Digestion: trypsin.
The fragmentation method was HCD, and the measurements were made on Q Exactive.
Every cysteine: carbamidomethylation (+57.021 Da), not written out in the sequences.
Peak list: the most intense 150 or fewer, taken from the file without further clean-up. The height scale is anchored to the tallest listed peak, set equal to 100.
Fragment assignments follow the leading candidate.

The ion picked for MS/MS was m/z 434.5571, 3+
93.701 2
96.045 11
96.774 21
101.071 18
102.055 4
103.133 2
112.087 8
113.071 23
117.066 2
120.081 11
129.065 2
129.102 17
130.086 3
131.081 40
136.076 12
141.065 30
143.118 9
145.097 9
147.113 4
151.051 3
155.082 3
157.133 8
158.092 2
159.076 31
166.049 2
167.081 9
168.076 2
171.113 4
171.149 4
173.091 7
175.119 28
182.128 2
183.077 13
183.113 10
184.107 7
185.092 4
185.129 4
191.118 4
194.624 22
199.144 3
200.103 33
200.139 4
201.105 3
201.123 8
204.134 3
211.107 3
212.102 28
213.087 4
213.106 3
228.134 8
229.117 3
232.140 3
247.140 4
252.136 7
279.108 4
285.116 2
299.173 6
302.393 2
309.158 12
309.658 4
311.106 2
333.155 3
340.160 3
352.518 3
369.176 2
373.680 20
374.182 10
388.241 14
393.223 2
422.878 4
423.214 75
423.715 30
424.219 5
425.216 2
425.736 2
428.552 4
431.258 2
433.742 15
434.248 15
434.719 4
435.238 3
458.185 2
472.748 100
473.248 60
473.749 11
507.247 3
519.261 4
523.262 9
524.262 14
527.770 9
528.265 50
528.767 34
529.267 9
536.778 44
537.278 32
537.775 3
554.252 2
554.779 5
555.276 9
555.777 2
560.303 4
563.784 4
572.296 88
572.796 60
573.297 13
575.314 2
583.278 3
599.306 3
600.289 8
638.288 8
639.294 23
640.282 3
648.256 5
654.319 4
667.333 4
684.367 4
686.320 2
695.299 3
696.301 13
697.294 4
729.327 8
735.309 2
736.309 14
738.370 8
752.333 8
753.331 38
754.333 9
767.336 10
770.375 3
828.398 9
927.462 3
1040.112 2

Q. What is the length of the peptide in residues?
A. The peptide is 12 residues long.

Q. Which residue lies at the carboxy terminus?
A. Arginine, R.

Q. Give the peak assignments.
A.
  472.748 y8 2+
  572.296 y10 2+
  423.214 y7 2+
  572.796 y10 2+ iso1
  473.248 y8 2+ iso1
  528.265 y9-NH3 2+
  536.778 y9 2+
  131.081 a2
  528.767 y9-NH3 2+ iso1
  200.103 int(AQ)
  537.278 y9 2+ iso1
  159.076 b2
  141.065 b2-H2O
  423.715 y7 2+ iso1
  212.102 b3-H2O
  175.119 y1
  194.624 y3 2+
  373.680 y6 2+
  101.071 Q immonium
  388.241 y3
  573.297 y10 2+ iso2
  309.158 y5 2+
  473.749 y8 2+ iso2
  374.182 y6 2+ iso1
  527.770 y9-H2O 2+
  145.097 int(TA-CO)
  828.398 y7-NH3
  529.267 y9-NH3 2+ iso2
  112.087 R-NH3 immonium
  600.289 y5-NH3
  729.327 y6-NH3
  201.123 int(VE-CO)
  228.134 int(QV)
  252.136 y4 2+
  173.091 int(TA)
  299.173 int(AQV)
  424.219 y7 2+ iso2
  171.149 int(VV-CO)
  309.658 y5 2+ iso1
  563.784 y10-NH3 2+
  667.333 b7-H2O
  428.552 precursor-H2O 3+
  102.055 E immonium
  200.139 int(QV-CO)
  599.306 y5-H2O
  537.775 y9 2+ iso2
  199.144 int(VV)
  201.105 int(AQ) iso1
  229.117 int(VE)
  213.106 b3-H2O iso1
  340.160 b4-H2O
  211.107 int(VE-H2O)
  155.082 int(TA-H2O)
  927.462 y8-NH3
  158.092 y1-NH3
  458.185 int(VEND)

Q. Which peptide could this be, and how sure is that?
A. GTAQVVENDGRR
Match probability: 0.99

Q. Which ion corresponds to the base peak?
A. m/z 472.748 corresponds to y8 2+, i.e. the last 8 residues (VVENDGRR), charge 2+.

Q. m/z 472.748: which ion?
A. m/z 472.748 = y8 2+; the last 8 residues (VVENDGRR), charge 2+.

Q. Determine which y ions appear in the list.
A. y1, y3, y4, y5, y6, y7, y8, y9 and y10.

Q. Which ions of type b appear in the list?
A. b2.